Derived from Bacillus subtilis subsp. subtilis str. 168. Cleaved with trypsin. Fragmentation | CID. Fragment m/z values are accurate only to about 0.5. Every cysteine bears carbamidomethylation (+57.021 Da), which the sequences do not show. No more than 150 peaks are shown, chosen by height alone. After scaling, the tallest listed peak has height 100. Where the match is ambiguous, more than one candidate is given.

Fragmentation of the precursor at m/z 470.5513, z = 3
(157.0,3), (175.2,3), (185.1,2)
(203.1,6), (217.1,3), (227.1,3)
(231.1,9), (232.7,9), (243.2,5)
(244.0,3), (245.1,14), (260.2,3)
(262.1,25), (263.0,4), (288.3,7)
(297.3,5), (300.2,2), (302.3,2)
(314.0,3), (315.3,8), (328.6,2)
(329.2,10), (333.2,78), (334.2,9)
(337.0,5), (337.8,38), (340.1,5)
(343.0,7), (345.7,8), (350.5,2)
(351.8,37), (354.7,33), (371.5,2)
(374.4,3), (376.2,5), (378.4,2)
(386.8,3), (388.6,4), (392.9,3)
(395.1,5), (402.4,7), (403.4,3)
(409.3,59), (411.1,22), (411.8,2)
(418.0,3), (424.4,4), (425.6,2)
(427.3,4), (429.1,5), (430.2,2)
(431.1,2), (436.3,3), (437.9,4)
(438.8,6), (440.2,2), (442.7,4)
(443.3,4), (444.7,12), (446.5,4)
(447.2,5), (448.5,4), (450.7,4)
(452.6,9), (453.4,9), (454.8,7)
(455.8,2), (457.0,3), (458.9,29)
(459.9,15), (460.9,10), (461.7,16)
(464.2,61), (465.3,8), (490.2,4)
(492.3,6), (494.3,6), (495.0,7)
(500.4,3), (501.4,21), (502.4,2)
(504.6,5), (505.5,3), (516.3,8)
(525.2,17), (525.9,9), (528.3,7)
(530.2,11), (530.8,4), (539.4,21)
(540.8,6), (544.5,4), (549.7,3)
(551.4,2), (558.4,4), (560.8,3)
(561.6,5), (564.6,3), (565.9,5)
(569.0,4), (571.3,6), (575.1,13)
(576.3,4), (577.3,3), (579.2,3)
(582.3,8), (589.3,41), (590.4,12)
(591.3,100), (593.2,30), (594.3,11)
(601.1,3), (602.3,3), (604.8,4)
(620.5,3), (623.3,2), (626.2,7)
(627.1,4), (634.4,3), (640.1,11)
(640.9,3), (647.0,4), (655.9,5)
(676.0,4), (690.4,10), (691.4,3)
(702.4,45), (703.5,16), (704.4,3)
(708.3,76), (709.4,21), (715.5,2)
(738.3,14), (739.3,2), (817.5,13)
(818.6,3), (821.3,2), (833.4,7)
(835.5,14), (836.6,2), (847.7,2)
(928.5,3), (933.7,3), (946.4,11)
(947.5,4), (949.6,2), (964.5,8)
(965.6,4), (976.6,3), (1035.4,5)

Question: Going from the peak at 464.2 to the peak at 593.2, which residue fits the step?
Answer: Here the gap is 129.0, a match for glutamate (E) with its residue mass of 129.0.

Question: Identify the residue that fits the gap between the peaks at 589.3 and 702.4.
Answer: Difference 113.1, in line with leucine or isoleucine (L/I) (residue mass 113.1).

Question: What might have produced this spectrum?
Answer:
1. MKDDVIDEMASR, probability 99%

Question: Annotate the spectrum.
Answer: 175.2 y1, 232.7 y4(2+), 245.1 y2-NH3, 260.2 b2, 262.1 y2, 333.2 y3, 345.7 y6-H2O(2+), 351.8 b6(2+), 354.7 y6(2+), 409.3 b7(2+), 464.2 y4, 465.3 y4 isotope, 490.2 b4, 539.4 b9(2+), 575.1 b10(2+), 589.3 b5, 590.4 b5 isotope, 593.2 y5, 594.3 y5 isotope, 640.1 y11(2+), 702.4 b6, 703.5 b6 isotope, 708.3 y6, 709.4 y6 isotope, 817.5 b7, 818.6 b7 isotope, 821.3 y7, 946.4 b8, 947.5 b8 isotope, 1035.4 y9

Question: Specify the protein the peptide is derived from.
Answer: ATP phosphoribosyltransferase (hisG, O34520), residues 191 to 202.

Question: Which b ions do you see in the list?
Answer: b2, b4, b5, b6, b7, b8, b9 and b10.